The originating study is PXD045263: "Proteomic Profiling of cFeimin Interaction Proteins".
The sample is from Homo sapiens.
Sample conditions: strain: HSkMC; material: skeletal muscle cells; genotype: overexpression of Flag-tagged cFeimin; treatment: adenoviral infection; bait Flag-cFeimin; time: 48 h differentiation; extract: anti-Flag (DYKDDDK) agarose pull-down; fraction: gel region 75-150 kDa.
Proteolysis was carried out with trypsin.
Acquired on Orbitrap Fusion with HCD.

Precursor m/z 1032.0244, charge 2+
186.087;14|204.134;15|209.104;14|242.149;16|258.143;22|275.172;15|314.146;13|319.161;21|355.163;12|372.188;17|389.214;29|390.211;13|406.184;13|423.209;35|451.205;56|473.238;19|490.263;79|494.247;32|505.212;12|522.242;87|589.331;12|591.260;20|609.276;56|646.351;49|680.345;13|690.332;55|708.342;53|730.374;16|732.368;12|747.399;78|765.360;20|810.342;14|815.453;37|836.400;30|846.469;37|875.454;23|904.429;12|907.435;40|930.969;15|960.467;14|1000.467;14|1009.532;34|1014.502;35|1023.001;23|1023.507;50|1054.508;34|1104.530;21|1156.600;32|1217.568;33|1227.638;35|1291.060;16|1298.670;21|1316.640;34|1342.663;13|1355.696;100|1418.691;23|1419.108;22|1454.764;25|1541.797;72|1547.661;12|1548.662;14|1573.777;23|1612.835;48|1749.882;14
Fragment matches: y(2) +QK 275.172, y(3) +N 389.214, y(4) +T 490.263, y(5) +V 589.331, y(6) +G 646.351, y(7) +T 747.399, y(8) +V 846.469, y(9) +Y 1009.532, y(10) +F 1156.600, y(11) +A 1227.638, y(12) +A 1298.670, y(13) +G 1355.696, y(14) +V 1454.764, y(15) +S 1541.797, y(16) +A 1612.835, y(17) +H 1749.882, y(17)^2 875.454, b(2) +GQ 186.087, b(3) +Q 314.146, b(4) +H 451.205, b(5) +A 522.242, b(6) +S 609.276, b(7) +V 708.342, b(8) +G 765.360, b(9) +A 836.400, b(10) +A 907.435, b(11) +F 1054.508, b(12) +Y 1217.568, b(13) +V 1316.640, b(16) +TGV 1573.777, y(2)-NH3 258.143, y(3)-NH3 372.188, y(4)-NH3 473.238, y(7)-NH3 730.374, y(18)-NH3^2 930.969, b(5)-NH3 505.212, b(6)-H2O 591.260, b(7)-H2O 690.332, a(4) 423.209, a(5) 494.247, a(7) 680.345, precursor-NH3^2 1023.507, HA internal 209.104
Peptide call: GQQHASVGAAFYVTGVTNQK
Assignment confidence: high, 99%
Lower-ranked matches: none in contention
Chemical formula: C90H139N27O29 | Theoretical neutral mass: 2062.0232 Da | Precursor mass error: +5.4 ppm | Intensity explained: 80% | Bond coverage: 17 of 19 | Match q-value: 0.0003 | Protein: Angiomotin (AMOT, Q4VCS5) | Location: 121-140 | Neutral mass: 2062.034 Da | Order not fixed by the main ion series: G1-Q2, Q19-K20